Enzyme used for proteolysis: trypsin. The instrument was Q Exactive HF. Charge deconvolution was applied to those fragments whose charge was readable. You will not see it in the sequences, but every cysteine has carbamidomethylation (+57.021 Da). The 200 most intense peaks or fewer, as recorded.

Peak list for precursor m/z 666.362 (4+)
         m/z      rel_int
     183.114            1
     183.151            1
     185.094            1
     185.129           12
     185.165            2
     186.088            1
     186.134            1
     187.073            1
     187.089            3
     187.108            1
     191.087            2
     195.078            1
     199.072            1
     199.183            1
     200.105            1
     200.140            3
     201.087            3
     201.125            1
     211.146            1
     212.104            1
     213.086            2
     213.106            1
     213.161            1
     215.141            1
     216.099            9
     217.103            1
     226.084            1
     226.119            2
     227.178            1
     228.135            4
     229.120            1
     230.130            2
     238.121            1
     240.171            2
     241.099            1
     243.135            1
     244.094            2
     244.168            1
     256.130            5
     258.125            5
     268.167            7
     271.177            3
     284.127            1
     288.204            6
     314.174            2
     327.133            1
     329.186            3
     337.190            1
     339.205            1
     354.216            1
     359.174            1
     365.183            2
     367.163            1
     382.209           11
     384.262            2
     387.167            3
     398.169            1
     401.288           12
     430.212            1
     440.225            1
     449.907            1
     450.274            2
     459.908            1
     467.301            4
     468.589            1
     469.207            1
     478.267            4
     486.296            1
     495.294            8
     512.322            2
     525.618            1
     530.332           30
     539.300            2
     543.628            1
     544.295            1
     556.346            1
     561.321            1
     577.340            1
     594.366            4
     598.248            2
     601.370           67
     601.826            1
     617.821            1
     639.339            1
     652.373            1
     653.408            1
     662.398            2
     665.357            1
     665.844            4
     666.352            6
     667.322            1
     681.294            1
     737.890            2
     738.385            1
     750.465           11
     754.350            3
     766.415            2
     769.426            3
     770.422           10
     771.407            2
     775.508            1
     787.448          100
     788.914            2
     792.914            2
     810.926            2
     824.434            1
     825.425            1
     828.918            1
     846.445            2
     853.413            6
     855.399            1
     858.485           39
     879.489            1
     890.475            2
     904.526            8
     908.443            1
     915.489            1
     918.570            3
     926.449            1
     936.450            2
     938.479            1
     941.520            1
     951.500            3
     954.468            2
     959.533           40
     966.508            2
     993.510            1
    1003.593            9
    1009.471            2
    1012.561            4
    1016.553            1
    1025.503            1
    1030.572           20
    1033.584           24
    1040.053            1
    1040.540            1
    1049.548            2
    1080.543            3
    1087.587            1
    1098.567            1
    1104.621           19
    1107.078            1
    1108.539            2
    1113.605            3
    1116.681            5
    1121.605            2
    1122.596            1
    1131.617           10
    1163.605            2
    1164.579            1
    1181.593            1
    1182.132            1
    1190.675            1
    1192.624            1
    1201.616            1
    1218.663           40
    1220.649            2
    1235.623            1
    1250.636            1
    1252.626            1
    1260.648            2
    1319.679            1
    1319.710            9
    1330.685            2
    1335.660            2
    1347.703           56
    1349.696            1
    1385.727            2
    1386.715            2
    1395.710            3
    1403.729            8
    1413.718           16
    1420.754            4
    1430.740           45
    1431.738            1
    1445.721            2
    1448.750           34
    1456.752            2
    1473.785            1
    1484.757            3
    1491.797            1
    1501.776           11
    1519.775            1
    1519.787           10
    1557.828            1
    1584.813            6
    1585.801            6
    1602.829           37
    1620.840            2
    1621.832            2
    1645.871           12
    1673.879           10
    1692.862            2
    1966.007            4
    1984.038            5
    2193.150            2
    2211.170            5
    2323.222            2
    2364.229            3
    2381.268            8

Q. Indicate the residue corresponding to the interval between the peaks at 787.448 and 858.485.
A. With a residue mass of 71.037, alanine (A) matches the gap of 71.037.

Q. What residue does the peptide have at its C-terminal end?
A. That is arginine (R).

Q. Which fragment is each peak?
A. 288.204 y2 +LR | 401.288 y3 +I | 530.332 y4 +E | 601.370 y5 +A | 787.448 y6 +W | 858.485 y7 +A | 959.533 y8 +T | 1030.572 y9 +A | 1131.617 y10 +T | 1984.038 y18 | 2211.170 y20 +NI | 2381.268 y22 +GL | 185.129 b2 +AI | 339.205 b4 +PG | 766.415 b15^2 | 271.177 y2-NH3 | 384.262 y3-NH3 | 512.322 y4-H2O | 770.422 y6-NH3 | 941.520 y8-H2O | 1012.561 y9-H2O | 1113.605 y10-H2O | 1966.007 y18-H2O | 1040.053 y19-H2O^2 | 1040.540 y19-NH3^2 | 2193.150 y20-H2O | 2364.229 y22-NH3 | 1182.132 y22-H2O^2 | 183.151 int(IP-CO) | 185.165 int(IV-CO) | 186.088 int(AN) | 187.073 int(AD) | 199.183 int(IL-CO) | 200.140 int(LN-CO) | 201.087 int(AE) | 211.146 int(IP) | 213.161 int(IV) | 215.141 int(EI-CO) | 216.099 int(NE-CO) | 226.084 int(NE-H2O) | 227.178 int(IL) | 228.135 int(LN) | 230.130 int(AW-CO) | 243.135 int(EI) | 244.094 int(NE) | 258.125 int(AW) | 268.167 int(IPG) | 284.127 int(PAD) | 314.174 int(AEI) | 359.174 int(TAW) | 382.209 int(PGLN) | 387.167 int(WAE) | 430.212 int(ATAW) | 440.225 int(RPAD) | 469.207 int(PADAN) | 495.294 int(PGLNI) | 594.366 int(PGLNIV) | 598.248 int(PADANE) | 186.134 b2 isotope | 217.103 int(NE-CO) isotope

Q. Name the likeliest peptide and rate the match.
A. AIPGLNIVRPADANETATAWAEILR
How sure: 0.99

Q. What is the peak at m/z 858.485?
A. You are looking at y7 at m/z 858.485, which corresponds to the last 7 residues (AWAEILR), charge 1+.

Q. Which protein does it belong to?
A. Transketolase (tkt, A0ABY3Z9W4), residues 508 to 532.

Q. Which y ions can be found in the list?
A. y2, y3, y4, y5, y6, y7, y8, y9, y10, y18, y20 and y22.

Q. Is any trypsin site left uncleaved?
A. Zero missed sites.